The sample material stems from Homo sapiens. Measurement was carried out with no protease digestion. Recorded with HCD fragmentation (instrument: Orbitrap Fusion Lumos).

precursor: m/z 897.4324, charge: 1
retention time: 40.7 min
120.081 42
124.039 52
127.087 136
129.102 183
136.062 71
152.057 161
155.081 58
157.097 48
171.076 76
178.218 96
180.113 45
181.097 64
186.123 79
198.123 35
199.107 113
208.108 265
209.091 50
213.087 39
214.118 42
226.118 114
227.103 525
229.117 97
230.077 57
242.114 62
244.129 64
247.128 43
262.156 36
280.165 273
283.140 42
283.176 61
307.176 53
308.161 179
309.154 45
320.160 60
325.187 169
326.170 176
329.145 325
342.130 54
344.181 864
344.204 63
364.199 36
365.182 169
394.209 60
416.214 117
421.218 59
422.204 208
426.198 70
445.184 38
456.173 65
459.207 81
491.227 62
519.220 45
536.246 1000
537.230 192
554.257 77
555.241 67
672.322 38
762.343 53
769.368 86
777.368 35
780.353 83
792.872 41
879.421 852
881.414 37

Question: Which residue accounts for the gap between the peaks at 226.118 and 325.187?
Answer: The residue matching the gap of 99.069 is valine (V), residue mass 99.068.

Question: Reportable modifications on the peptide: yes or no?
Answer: No, nothing to report.

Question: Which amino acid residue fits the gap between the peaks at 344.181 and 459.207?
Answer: Between the peaks lies a gap of 115.026, matching aspartate (D), for which the residue mass is 115.027.

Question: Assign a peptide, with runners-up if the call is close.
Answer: QPVGGDPEV [99%]

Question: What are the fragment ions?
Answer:
ion	m/z
b6-H2O	536.246
y3	344.181
prec-H2O	879.421
int. PE	227.103
int. VGGD	329.145
b5-NH3	422.204
b6-NH3	537.230
int. VG-CO	129.102
y3-H2O	326.170
b4-NH3	365.182
b3	325.187
b2	226.118
int. PE-CO	199.107
y2-H2O	229.117
y8	769.368
b8	780.353
y4	459.207
b6	554.257
int. PVGGD	426.198
y6-H2O	555.241
b5-H2O	421.218
int. GGD	230.077
int. DPE	342.130
b8-H2O	762.343
int. PE-H2O	209.091
int. VG	157.097
y2	247.128
int. VGG	214.118
int. DP	213.087
y7	672.322
b4-H2O	364.199
a2	198.123

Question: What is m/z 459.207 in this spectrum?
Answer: mz=459.207; ion=y4; description=the last 4 residues (DPEV), charge 1+

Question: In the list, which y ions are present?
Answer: y2, y3, y4, y7 and y8.